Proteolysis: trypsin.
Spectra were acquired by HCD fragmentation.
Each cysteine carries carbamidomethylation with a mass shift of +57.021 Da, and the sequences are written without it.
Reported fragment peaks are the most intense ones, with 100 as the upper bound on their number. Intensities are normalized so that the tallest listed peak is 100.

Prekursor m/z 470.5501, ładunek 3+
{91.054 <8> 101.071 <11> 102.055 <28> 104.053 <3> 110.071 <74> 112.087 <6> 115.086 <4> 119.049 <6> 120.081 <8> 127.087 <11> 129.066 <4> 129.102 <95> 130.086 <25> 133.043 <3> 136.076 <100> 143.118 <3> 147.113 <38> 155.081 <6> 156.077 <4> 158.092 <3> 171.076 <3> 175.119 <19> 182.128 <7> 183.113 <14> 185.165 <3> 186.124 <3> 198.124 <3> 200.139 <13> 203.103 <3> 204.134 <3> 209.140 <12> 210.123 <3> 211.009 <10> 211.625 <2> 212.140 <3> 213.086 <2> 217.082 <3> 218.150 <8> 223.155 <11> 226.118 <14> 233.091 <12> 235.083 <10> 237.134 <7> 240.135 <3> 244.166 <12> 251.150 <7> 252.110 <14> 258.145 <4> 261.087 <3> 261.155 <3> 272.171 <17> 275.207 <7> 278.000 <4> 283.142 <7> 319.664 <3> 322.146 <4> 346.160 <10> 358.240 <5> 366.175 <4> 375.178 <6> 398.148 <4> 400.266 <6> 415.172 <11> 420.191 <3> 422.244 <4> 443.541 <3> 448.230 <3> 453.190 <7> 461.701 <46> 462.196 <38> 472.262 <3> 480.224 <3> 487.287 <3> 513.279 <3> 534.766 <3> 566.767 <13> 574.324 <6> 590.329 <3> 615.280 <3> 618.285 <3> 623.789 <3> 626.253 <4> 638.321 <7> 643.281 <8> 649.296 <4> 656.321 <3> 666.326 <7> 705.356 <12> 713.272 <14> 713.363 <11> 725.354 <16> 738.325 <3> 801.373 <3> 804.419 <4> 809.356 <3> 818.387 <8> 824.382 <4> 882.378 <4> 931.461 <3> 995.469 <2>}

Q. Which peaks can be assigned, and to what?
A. {"y_1": 147.113, "y_2": 275.207, "y_3": 422.244, "y_3++": 211.625, "y_5": 638.321, "y_5++": 319.664, "y_7": 882.378, "y_8": 995.469, "y_9++": 566.767, "y_10++": 623.789, "b_3": 415.172, "b_5": 643.281, "b_5++": 322.146, "y_1-H2O": 129.102, "y_1-NH3": 130.086, "y_4-CH4SO": 487.287, "y_6-H2O++": 375.178, "y_7-CH4SO": 818.387, "y_9-CH4SO++": 534.766, "y_10-NH3++": 615.280, "b_2-NH3": 261.087, "b_3-NH3": 398.148, "b_5-NH3": 626.253, "internal HID": 366.175, "imm. E": 102.055, "imm. M": 104.053, "imm. H": 110.071, "imm. Y": 136.076}

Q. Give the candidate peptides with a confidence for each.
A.
* YNHIDESEM[Oxidation]KK (0.99)

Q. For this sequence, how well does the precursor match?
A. Computed m/z 470.5504, giving -0.6 ppm error.

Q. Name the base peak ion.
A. It is imm. Y at m/z 136.076: the immonium ion of tyrosine.

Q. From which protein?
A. Heat shock protein 105 kDa (HSPH1, Q92598), residues 740 to 750.